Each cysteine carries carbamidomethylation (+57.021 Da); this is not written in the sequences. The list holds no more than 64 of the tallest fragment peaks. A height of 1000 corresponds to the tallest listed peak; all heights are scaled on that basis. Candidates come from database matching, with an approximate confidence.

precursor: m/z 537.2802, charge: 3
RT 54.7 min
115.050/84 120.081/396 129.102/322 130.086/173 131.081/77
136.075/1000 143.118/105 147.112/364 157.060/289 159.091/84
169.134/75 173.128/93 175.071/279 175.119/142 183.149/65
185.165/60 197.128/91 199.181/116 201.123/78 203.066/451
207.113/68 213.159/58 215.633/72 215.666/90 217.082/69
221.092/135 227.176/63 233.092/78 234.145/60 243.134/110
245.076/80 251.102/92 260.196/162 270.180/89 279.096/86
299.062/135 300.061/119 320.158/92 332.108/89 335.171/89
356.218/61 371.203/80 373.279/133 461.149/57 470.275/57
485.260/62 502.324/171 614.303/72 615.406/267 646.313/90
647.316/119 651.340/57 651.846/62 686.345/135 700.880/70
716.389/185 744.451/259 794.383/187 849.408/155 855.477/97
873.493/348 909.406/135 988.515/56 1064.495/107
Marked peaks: [(129.102, "y1-H2O"), (130.086, "y1-NH3"), (136.075, "Y immonium"), (147.112, "y1"), (221.092, "b2"), (234.145, "y2"), (270.180, "internal GVL"), (320.158, "b3"), (371.203, "y3"), (470.275, "y4"), (686.345, "y6"), (849.408, "y7"), (1064.495, "y9")]
Best candidate: YGVLLSQYSEVHSK
Match probability: 99%
Elemental formula: C73H112N18O23
Error: +2.5 ppm
Precursor neutral mass: 1608.819 Da

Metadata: Proteolysis was carried out with trypsin. Setup: Q Exactive HF-X, HCD.